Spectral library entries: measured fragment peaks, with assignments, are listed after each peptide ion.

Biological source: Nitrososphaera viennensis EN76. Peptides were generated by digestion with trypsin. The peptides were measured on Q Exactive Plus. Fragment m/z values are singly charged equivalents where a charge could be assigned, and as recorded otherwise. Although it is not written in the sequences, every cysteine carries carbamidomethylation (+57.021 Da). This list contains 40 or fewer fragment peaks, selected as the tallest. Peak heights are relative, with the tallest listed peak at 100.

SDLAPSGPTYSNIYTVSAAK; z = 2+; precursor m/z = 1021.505
147.113 2 y1
157.097 2 internal-PS-CO
185.092 2 internal-PS
185.128 2 internal-LA
203.067 5 b2
218.149 5 y2
224.103 2 internal-PSG-H2O
242.114 6 internal-PSG
256.129 2 internal-APS
288.154 4 a3
289.187 5 y3
316.150 46 b3
359.193 2 y4-NH3
376.219 18 y4
387.188 14 b4
389.182 13
422.205 3
475.288 3 y5
488.251 4
489.256 4
576.334 5 y6
585.270 3
603.271 2
671.362 6
707.868 2 y13++
739.398 16 y7
804.381 2
821.426 7
852.481 3 y8
917.443 4
966.527 5 y9
1053.562 19 y10
1216.621 10 y11
1414.718 16 y13
1471.743 16 y14
1558.782 7 y15
1638.827 4
1655.830 100 y16
1657.822 8
1726.880 4 y17
Est. probability: 99%